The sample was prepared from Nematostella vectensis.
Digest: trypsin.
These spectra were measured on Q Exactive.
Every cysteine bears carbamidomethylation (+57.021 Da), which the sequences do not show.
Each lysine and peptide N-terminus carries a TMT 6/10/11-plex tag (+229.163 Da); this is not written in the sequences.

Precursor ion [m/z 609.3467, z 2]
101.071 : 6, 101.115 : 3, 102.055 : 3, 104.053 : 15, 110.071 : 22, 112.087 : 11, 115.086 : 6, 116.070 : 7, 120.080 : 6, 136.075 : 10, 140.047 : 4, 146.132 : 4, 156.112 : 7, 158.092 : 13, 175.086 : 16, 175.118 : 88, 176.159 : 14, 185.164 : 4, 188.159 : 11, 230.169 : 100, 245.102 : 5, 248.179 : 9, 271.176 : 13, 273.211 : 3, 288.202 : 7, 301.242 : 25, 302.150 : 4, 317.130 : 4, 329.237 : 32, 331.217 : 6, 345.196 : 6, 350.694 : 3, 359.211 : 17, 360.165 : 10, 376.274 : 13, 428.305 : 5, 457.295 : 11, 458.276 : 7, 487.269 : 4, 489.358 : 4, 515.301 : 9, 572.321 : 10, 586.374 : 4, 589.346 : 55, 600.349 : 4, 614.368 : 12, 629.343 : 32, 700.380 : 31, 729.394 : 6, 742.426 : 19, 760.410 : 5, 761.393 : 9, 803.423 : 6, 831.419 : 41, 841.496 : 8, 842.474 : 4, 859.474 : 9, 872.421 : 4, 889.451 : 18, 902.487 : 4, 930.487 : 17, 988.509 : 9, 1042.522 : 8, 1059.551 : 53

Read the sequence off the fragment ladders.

The neutral mass is 1216.679 Da for the 2+ precursor at m/z 609.3467.

y series (read from the C-terminus; start 19.018, water plus a proton):
y1 175.118: +156.100 = R
y2 288.202: +113.084 = L/I
y(n) 589.346: +301.144 = an unresolved gap
y(n) 761.393: +172.047 = a gap (could be D + G, in either order)
y(n) 889.451: +128.058 = Q
Going from the last y ion to the whole peptide (MH+): 328.24 = V with the terminal +229.16

The b-ion series, read from the N-terminus, with a start of 1.007 (one proton):
b1 329.237: +328.230 = V with the terminal +229.16
b2 457.295: +128.058 = Q
b4 629.343: +172.048 = a gap (could be D + G, in either order)
b5 700.380: +71.037 = A
b6 831.419: +131.039 = M
b7 930.487: +99.068 = V
Final b -> MH+ less water: 269.19 = a gap (could be L/I + R, in either order)

What the steps support is VQ[172.048]AMVLR; they leave the rest open. I and L are not distinguished.

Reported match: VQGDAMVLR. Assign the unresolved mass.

172.048: GD, 172.048 by calculation
Peptide mass: 1216.680 Da (calculated).

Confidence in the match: 99%
Peaks accounted for: 101.07 is imm Q; 104.05 is imm M; 112.09 is imm R-NH3; 158.09 is y_1-NH3; 175.12 is y_1; 230.17 is intact tag; 271.18 is y_2-NH3; 288.20 is y_2; 301.24 is a_1; 302.15 is internal AMV; 329.24 is b_1; 457.30 is b_2; 572.32 is y_5-NH3; 589.35 is y_5; 629.34 is b_4; 700.38 is b_5; 761.39 is y_7; 803.42 is a_6; 831.42 is b_6; 872.42 is y_8-NH3; 889.45 is y_8; 902.49 is a_7; 930.49 is b_7